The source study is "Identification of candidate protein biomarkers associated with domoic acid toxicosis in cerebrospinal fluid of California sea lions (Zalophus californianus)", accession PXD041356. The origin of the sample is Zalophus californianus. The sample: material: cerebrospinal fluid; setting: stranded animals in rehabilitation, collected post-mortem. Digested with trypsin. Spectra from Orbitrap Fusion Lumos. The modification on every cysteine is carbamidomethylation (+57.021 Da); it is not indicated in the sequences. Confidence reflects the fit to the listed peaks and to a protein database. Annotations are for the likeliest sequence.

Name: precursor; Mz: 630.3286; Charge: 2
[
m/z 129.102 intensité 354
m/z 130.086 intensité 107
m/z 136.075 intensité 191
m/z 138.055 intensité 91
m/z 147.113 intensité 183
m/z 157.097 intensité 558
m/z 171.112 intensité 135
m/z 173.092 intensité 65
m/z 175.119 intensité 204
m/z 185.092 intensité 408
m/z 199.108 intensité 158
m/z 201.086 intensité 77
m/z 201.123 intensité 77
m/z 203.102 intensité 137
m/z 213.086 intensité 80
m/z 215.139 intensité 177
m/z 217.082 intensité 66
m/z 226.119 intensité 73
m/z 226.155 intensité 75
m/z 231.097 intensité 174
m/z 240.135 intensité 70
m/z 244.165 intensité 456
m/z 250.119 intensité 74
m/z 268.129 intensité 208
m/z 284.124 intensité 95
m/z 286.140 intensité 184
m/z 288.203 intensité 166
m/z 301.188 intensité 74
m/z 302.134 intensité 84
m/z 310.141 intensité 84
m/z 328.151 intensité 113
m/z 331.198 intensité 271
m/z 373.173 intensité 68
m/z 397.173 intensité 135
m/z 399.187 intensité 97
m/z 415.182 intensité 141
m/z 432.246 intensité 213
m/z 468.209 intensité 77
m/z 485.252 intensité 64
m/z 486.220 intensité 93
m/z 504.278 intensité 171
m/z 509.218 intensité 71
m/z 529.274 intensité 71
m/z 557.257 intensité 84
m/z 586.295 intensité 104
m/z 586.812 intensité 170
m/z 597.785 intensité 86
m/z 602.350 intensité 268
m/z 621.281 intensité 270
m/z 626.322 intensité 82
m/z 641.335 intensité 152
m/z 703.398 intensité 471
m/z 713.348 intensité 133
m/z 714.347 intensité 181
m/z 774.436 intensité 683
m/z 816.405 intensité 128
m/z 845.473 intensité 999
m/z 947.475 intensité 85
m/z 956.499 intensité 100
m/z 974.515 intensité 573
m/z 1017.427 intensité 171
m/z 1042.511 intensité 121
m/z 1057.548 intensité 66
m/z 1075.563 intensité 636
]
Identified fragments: {"129.10": "y1-H2O", "130.09": "y1-NH3", "147.11": "y1", "157.10": "a2", "171.11": "internal GL", "173.09": "internal AT", "185.09": "b2", "199.11": "internal PT", "201.09": "internal EA", "203.10": "internal TE-CO", "213.09": "internal TE-H2O", "215.14": "internal LT", "226.16": "y2-H2O", "231.10": "internal TE", "244.17": "y2", "268.13": "b3-H2O", "284.12": "internal TEA-H2O", "286.14": "b3", "302.13": "internal TEA", "310.14": "internal PTE-H2O", "328.15": "internal PTE", "331.20": "y3", "373.17": "internal TEAA", "397.17": "b4-H2O", "399.19": "internal PTEA", "415.18": "b4", "432.25": "y4", "468.21": "b5-H2O", "486.22": "b5", "557.26": "b6", "586.81": "y12^2+", "602.35": "y6", "703.40": "y7", "774.44": "y8", "845.47": "y9", "956.50": "y10-H2O", "974.52": "y10", "1057.55": "y11-H2O", "1075.56": "y11"}
Proposed peptide: SPTEAATGLTSPK (prob. 99%)
Mods: none
Molecular formula: C53H90N14O21
Monoisotopic mass: 1258.6405 Da
Precursor error: +1.7 ppm
Matched intensity: 75%
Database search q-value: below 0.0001
Observed mass: 1258.643 Da
Order not fixed by the main ion series: G8-L9